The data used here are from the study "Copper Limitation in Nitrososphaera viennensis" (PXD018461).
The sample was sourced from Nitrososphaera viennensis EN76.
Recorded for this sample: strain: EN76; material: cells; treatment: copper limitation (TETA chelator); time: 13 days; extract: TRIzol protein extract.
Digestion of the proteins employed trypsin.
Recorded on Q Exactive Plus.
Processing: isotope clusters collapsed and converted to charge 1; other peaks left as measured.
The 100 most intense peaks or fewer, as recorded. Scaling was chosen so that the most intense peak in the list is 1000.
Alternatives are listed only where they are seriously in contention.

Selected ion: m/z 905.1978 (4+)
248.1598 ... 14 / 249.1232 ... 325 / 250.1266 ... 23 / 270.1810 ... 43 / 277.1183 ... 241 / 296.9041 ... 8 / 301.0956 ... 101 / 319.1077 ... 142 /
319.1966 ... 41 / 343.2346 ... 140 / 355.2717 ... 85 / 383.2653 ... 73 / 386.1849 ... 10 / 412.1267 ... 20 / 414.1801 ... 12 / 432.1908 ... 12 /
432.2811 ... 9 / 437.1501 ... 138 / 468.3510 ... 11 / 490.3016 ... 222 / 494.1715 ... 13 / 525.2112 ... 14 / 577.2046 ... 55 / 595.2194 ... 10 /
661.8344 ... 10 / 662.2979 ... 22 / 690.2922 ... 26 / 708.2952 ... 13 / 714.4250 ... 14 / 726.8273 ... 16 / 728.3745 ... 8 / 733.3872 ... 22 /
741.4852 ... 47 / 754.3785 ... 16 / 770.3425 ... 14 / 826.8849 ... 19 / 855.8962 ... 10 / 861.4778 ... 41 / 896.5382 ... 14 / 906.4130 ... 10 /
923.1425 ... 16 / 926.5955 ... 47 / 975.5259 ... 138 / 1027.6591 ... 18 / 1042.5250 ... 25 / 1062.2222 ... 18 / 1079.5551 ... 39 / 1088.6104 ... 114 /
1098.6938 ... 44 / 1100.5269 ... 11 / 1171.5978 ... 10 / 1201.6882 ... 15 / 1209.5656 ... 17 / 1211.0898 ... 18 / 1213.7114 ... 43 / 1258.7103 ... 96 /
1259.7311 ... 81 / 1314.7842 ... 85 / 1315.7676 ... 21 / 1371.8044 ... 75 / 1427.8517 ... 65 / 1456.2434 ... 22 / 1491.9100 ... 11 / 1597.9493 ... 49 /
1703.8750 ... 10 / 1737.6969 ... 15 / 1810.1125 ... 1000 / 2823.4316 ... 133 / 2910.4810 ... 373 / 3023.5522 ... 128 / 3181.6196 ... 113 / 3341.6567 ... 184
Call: FEC[+57.0215]GTISGGEGPLRPGHYDTDIGILNKQDFPVK - 0.90
Modified residues: carbamidomethylation on C3
Elemental formula: C160H245N43O51S
Theoretical neutral mass: 3616.7620 Da
Error: +0.0 ppm
Explained intensity: 57%
Cleavages seen: 15 of 32
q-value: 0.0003
Order taken from the database: F1-E2, G8-D21, Q28-D29, P31-K33
Matched peaks: 343.2346 [y3], 490.3016 [y4], 733.3872 [y6], 861.4778 [y7], 975.5259 [y8], 1088.6104 [y9], 1201.6882 [y10], 1258.7103 [y11], 1371.8044 [y12], 2823.4316 [y26], 2910.4810 [y27], 3023.5522 [y28], 3181.6196 [y30], 3341.6567 [y31], 277.1183 [b2], 437.1501 [b3], 494.1715 [b4], 595.2194 [b5], 708.2952 [b6], 577.2046 [b5-H2O], 690.2922 [b6-H2O], 249.1232 [a2], 301.0956 [internal C[+57.0215]GT-H2O], 319.1077 [internal C[+57.0215]GT], 432.1908 [internal C[+57.0215]GTI], 250.1266 [a2 isotope]